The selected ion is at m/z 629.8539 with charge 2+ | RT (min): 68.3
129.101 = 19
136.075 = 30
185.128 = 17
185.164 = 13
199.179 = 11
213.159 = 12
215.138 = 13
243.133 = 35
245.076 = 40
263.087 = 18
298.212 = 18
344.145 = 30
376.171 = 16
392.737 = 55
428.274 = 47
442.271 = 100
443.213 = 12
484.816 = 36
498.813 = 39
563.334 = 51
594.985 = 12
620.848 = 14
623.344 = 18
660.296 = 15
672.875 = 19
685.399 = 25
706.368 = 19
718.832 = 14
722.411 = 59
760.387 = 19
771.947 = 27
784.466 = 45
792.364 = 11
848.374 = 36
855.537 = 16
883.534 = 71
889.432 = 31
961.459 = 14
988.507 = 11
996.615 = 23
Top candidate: RQITK[+58.0055]VVLED
Conf.: 0.70
Runners-up: -
Precursor neutral mass: 1257.693 Da
Labelled peaks: 263.087 -> y2+ +ED | 376.171 -> y3+ +L | 685.399 -> b5+ | 784.466 -> b6+ +V | 392.737 -> b6++ | 883.534 -> b7+ +V | 442.271 -> b7++ | 996.615 -> b8+ +L | 498.813 -> b8++ | 563.334 -> b9++ +E | 245.076 -> y2-H2O+ | 855.537 -> a7+ | 620.848 -> precursor-H2O++ | 185.164 -> internal VL-CO | 213.159 -> internal VL | 215.138 -> internal IT | 243.133 -> internal LE

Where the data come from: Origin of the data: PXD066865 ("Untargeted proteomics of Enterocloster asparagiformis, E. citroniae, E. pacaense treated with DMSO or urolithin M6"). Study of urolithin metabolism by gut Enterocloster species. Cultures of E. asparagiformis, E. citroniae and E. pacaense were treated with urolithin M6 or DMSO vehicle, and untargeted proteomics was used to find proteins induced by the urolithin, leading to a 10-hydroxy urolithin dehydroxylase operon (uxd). Digestion enzyme: trypsin. Spectra from Orbitrap Fusion.